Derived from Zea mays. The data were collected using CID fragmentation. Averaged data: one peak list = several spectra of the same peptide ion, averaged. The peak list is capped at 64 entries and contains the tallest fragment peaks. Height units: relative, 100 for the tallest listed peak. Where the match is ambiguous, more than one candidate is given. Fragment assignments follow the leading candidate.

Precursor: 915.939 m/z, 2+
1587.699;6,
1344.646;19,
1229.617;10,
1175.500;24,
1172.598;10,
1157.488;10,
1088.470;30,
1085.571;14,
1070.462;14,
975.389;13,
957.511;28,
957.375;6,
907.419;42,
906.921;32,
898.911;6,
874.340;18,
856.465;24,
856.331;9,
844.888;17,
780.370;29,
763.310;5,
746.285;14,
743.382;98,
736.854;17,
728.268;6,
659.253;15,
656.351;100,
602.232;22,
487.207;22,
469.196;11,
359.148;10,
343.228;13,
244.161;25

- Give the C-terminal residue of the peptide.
  Lysine (K)

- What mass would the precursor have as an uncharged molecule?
  By the relation M = (m/z − 1.00728) × 2, M is 1829.863 Da.

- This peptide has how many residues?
  It contains 18 residues.

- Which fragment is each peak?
  244.16	y2
343.23	y3
656.35	y6
743.38	y7
856.47	y8
957.51	y9
1085.57	y10
1172.60	y11
1229.62	y12
1344.65	y13
736.85	y14++
780.37	y15++
844.89	y16++
359.15	b4
487.21	b5
602.23	b6
659.25	b7
746.29	b8
874.34	b9
975.39	b10
1088.47	b11
1175.50	b12
1587.70	b16
469.20	b5-H2O
728.27	b8-H2O
856.33	b9-H2O
957.38	b10-H2O
1070.46	b11-H2O
1157.49	b12-H2O
906.92	parent-H2O++
907.42	parent-NH3++

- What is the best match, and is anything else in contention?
  AAESQN[Deamidated]GSQTLSPSEVPK (0.99)

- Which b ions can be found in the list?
  b4, b5, b6, b7, b8, b9, b10, b11, b12 and b16.